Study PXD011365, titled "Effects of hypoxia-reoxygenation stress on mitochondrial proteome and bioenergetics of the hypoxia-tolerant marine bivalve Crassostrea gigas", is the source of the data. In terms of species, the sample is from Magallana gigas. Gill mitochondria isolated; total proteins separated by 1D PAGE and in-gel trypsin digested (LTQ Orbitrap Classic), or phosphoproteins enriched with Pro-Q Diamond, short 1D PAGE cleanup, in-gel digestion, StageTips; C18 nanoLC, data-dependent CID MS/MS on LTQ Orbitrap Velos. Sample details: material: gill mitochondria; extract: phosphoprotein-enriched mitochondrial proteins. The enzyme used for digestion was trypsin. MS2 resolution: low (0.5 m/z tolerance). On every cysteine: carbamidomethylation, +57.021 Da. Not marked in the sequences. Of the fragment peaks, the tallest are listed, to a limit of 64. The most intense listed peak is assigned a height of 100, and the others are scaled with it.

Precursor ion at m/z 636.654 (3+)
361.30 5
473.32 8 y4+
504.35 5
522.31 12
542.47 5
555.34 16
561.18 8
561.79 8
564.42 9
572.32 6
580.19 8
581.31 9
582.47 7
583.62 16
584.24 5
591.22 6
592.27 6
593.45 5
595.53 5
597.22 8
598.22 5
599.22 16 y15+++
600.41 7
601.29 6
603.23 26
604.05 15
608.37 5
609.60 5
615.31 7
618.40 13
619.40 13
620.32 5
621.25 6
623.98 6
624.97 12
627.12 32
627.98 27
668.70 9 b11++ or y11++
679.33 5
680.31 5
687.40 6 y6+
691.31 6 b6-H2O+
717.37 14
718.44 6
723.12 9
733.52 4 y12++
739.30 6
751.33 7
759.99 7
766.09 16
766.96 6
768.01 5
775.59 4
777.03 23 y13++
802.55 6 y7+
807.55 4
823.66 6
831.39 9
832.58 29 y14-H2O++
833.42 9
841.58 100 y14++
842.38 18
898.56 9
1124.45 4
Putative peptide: LIESEHYAYDDVAVKR
Posterior probability: 99%
Modifications: none; Theoretical neutral mass: 1906.9425 Da; Matched intensity: 30%; Backbone bonds with an ion: 7 of 15; Species: Magallana gigas; Stretches of unproven order: E5-Y9, D11-V12, A13-R16